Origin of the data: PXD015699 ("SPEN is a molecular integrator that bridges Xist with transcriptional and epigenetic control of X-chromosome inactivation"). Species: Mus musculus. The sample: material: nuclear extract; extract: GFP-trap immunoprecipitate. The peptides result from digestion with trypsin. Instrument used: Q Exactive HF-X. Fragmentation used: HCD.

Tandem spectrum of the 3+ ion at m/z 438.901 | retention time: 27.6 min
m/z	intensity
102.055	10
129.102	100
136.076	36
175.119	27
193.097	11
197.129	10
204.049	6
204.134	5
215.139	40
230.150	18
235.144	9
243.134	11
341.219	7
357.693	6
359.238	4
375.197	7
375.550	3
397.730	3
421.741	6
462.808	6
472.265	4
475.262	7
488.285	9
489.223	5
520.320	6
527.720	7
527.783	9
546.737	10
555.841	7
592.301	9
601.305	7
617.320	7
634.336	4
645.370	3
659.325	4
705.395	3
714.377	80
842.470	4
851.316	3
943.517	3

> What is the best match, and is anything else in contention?
LEETKPEIAER
How sure: near certain

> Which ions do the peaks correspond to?
y1 +R at 175.119 | y3 +AE at 375.197 | y4 +I at 488.285 | y5 +E at 617.320 | y6 +P at 714.377 | y6(2+) at 357.693 | y7 +K at 842.470 | y7(2+) at 421.741 | y8 +T at 943.517 | y8(2+) at 472.265 | y10(2+) +EE at 601.305 | b2 +LE at 243.134 | y9-H2O(2+) at 527.783 | y10-H2O(2+) at 592.301 | a2 at 215.139 | internal TK at 230.150 | imm. E at 102.055

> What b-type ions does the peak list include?
b2.